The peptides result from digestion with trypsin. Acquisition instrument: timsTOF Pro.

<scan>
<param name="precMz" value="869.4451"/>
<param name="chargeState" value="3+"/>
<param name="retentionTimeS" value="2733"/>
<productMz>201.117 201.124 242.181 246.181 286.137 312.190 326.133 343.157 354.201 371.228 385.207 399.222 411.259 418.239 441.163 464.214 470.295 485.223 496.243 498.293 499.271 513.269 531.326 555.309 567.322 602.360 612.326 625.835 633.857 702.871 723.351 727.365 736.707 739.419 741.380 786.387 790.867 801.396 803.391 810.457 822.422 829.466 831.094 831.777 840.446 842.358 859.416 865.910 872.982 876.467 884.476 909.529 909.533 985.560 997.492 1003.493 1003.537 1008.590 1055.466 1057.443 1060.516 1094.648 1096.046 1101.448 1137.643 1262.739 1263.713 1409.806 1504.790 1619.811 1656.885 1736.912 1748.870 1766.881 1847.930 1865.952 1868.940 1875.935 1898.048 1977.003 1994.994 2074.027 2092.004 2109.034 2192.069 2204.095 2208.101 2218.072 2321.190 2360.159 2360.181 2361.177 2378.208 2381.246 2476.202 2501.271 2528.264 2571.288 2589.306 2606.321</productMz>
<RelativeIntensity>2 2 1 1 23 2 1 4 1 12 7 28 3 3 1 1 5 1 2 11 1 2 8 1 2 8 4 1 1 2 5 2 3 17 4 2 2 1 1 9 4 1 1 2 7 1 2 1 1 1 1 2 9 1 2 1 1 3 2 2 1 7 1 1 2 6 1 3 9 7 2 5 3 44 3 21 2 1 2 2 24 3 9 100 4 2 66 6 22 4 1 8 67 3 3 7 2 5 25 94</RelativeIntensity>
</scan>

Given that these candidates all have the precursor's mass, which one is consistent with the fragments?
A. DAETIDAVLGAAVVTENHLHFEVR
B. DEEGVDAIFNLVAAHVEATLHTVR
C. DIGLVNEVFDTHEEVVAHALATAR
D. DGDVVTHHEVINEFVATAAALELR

C fits best.

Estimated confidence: 0.99
Annotation:
418.239,y_4+
531.326,y_5+
602.360,y_6+
739.419,y_7+
810.457,y_8+
909.529,y_9+
1008.590,y_10+
1137.643,y_11+
1504.790,y_14+
1619.811,y_15+
1766.881,y_16+
1865.952,y_17+
1994.994,y_18+
2109.034,y_19+
2208.101,y_20+
2321.190,y_21+
2378.208,y_22+
286.137,b_3+
399.222,b_4+
498.293,b_5+
612.326,b_6+
741.380,b_7+
840.446,b_8+
2361.177,b_22+
801.396,y_15-H2O++
1748.870,y_16-H2O+
1847.930,y_17-H2O+
1977.003,y_18-H2O+
2092.004,y_19-NH3+
1096.046,y_20-NH3++
2360.181,y_22-H2O+
790.867,b_14-H2O++
201.124,a_2+
371.228,a_4+
470.295,a_5+
2606.321,parent+